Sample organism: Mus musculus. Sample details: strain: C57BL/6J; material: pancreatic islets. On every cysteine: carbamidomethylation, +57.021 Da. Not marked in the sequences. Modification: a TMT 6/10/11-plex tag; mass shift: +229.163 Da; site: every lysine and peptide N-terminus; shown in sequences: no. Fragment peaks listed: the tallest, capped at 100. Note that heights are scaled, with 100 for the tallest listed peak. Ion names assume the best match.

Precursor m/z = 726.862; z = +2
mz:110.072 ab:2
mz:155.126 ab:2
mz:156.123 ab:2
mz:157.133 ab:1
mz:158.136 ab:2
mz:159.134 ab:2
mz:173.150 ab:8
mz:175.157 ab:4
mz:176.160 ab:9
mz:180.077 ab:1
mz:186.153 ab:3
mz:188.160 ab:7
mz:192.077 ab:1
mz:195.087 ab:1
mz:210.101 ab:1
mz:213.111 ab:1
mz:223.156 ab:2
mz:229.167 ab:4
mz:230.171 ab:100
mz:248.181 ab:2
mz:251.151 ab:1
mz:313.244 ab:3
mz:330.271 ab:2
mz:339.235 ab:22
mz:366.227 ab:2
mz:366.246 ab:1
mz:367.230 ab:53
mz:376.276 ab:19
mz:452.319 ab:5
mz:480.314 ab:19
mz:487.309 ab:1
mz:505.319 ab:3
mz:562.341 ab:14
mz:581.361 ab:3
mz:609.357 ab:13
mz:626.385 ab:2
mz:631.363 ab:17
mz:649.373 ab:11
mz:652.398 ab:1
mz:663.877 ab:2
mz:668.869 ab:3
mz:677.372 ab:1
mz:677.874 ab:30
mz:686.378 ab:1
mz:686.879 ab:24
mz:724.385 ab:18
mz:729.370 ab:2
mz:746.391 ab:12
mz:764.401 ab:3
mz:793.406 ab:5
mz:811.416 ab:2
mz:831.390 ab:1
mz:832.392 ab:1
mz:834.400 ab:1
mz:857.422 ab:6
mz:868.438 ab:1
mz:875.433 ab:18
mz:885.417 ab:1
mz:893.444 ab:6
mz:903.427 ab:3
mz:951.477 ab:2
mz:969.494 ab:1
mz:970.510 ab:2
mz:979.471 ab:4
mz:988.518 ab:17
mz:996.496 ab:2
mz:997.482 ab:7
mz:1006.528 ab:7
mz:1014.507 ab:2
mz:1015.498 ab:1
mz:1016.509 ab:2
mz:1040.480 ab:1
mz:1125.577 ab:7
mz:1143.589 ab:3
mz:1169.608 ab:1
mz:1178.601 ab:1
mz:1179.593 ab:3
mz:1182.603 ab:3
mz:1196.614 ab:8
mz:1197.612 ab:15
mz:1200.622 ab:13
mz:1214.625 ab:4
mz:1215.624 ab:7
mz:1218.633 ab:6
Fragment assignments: y1+ +K 376.276, y2+ +E 505.319, y3+ +G 562.341, b1+ +H 367.230, b2+ +I 480.314, b3+ +E 609.357, b4+ +D 724.385, y2-H2O+ 487.309, y4-H3PO4+ 631.363, y5-H3PO4+ 746.391, y6-H3PO4+ 875.433, y7-H3PO4+ 988.518, b5-H3PO4+ 793.406, b7-H3PO4+ 979.471, a1+ 339.235, a2+ 452.319, a3+ 581.361, p-H3PO4++ 677.874, Imm-H 110.072, cleaved tag 230.171
Sequence: HIEDS[Phospho]GEK (confidence 99%)
Mods: phosphorylation on S5; Explained intensity: 62%; Order not fixed by the main ion series: none